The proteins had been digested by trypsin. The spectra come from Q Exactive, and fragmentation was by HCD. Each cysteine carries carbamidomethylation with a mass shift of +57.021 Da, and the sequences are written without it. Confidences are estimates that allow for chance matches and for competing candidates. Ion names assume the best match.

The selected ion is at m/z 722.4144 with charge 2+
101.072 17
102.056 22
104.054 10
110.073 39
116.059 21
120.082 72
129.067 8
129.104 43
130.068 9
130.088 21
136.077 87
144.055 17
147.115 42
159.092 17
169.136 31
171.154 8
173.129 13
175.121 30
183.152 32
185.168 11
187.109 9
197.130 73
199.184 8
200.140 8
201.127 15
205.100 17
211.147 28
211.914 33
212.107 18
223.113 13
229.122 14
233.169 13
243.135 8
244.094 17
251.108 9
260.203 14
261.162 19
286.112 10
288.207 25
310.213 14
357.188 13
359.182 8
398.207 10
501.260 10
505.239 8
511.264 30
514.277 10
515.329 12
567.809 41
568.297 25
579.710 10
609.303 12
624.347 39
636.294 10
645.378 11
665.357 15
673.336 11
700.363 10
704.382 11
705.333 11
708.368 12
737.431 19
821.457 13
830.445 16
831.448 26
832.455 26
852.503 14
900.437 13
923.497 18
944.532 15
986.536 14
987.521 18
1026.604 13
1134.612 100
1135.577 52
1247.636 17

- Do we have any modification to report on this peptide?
  No modification to report.

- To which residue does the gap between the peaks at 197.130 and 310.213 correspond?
  Peak-to-peak difference 113.083; matches leucine or isoleucine (L/I), residue mass 113.084.

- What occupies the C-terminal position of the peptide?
  Lysine, symbol K.

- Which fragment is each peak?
    147.115 y1
  511.264 y4
  624.347 y5
  737.431 y6
  923.497 y7
  567.809 y9(2+)
  197.130 b2
  310.213 b3
  1134.612 b10
  129.104 y1-H2O
  130.088 y1-NH3
  169.136 a2
  136.077 imm Y
  159.092 imm W

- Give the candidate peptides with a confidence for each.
  VPLPNWLINSYK
Certainty: 0.99

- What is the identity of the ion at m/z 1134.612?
  The ion observed at m/z 1134.612 is b10. It represents the first 10 residues (VPLPNWLINS), charge 1+.

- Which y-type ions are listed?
  y1, y4, y5, y6, y7 and y9.

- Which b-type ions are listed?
  b2, b3 and b10.